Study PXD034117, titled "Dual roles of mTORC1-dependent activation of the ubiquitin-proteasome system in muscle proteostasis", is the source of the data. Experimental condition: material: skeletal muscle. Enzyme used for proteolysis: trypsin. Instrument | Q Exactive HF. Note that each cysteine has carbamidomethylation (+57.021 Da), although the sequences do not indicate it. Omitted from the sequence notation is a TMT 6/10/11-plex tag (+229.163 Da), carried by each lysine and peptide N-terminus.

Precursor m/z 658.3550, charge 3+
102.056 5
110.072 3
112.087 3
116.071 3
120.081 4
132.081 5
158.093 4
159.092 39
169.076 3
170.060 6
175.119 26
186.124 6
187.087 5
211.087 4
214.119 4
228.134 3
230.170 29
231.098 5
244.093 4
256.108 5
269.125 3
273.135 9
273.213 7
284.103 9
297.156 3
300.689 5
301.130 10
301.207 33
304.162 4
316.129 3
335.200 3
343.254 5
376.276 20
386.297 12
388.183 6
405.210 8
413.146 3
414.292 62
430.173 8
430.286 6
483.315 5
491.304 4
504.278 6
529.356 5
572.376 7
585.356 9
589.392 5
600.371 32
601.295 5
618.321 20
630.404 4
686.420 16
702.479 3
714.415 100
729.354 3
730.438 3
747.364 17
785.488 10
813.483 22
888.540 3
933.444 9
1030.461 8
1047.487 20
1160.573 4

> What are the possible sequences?
AIWNVINWENVTER [secure, 99%]

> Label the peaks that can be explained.
175.12: y1; 304.16: y2; 405.21: y3; 504.28: y4; 618.32: y5; 747.36: y6; 933.44: y7; 1047.49: y8; 1160.57: y9; 301.21: b1; 414.29: b2; 600.37: b3; 714.42: b4; 813.48: b5; 158.09: y1-NH3; 388.18: y3-NH3; 601.30: y5-NH3; 729.35: y6-H2O; 1030.46: y8-NH3; 273.21: a1; 386.30: a2; 572.38: a3; 686.42: a4; 785.49: a5; 186.12: internal NV-CO; 214.12: internal NV; 228.13: internal IN; 231.10: internal TE; 244.09: internal EN; 273.14: internal WN-CO; 301.13: internal WN; 316.13: internal WE; 430.17: internal NWE; 102.06: imm E; 112.09: imm R-NH3; 159.09: imm W; 230.17: cleaved tag

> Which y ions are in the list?
y1, y2, y3, y4, y5, y6, y7, y8 and y9.

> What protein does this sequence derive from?
Superoxide dismutase [Mn], mitochondrial (Sod2, P09671), residues 203 to 216.